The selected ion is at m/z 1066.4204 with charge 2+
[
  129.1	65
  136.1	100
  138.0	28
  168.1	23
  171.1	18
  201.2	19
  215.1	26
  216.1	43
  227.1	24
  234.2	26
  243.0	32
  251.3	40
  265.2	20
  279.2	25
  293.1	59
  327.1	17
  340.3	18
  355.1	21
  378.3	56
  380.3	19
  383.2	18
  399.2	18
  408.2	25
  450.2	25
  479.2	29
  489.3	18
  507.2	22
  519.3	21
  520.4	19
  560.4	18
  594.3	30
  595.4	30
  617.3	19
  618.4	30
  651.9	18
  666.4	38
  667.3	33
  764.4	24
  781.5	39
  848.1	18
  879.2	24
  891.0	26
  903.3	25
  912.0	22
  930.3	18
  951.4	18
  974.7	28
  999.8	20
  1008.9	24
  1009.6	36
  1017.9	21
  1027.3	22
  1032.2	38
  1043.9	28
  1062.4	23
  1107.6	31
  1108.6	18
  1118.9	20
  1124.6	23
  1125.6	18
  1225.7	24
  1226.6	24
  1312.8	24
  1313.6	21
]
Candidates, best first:
#1 VDYESQSTDTQNFS[+79.9663]SESK: 80%
#2 VDYESQSTDTQNFSS[+79.9663]ESK: 10%
#3 VDYESQSTDTQNFSSES[+79.9663]K: 5%
Organism: Homo sapiens
Peak identities (best match):
* 129.1 = y1-H2O
* 136.1 = imm. Y
* 215.1 = b2
* 234.2 = y2
* 378.3 = b3
* 450.2 = y4
* 479.2 = a4
* 489.3 = b4-H2O
* 507.2 = b4
* 519.3 = y5-H3PO4
* 594.3 = b5
* 617.3 = y5
* 666.4 = y6-H3PO4
* 764.4 = y6
* 781.5 = a7
* 1009.6 = y9-H3PO4
* 1107.6 = y9
* 1124.6 = y10-H3PO4
* 1125.6 = y10-H3PO4 isotope
* 1225.7 = y11-H3PO4
* 1312.8 = y12-H3PO4
* 1313.6 = y12-H3PO4 isotope

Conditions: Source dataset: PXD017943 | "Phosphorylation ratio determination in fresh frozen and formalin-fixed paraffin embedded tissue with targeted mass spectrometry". Sample from Homo sapiens. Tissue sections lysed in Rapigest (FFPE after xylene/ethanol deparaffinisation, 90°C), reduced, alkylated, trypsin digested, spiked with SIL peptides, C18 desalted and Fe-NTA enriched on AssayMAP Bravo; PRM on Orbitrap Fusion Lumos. Sample conditions: material: formalin-fixed paraffin-embedded brain tissue; clinical group: glioblastoma multiforme. Spectra from Orbitrap Fusion Lumos. The fragment scans are low resolution (about ±0.5 m/z).